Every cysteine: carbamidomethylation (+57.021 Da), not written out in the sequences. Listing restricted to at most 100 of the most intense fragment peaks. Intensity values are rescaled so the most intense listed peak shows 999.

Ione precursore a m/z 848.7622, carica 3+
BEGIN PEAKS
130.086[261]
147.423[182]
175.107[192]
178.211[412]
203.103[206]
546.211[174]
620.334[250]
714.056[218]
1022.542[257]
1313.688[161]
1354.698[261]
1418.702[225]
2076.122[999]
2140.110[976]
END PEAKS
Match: TTSDPPTANIKPM[+15.9949]AGVAQQSVTASR, low
Identified fragments: 2076.12 -> y21-CH4SO; 2140.11 -> y21; 1354.70 -> y14-CH4SO; 620.33 -> y6; 1418.70 -> y14; 203.10 -> b2; 175.11 -> a2

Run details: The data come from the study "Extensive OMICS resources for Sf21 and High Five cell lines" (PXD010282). Organisms in this study: Spodoptera frugiperda and Trichoplusia ni. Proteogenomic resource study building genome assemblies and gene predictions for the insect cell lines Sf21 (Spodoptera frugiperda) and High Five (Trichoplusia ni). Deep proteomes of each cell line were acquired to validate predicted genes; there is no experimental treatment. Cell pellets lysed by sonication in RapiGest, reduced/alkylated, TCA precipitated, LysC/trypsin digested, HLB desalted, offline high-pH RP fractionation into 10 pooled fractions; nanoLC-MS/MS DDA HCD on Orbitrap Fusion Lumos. Sample details: strain: High Five; material: cells; extract: tryptic peptides, high pH reversed-phase prefractionated; method: MaxQuant Andromeda peak list, HCD FTMS. Enzyme used for proteolysis: trypsin. Fragments with a clear isotope pattern were recalculated as singly charged ions.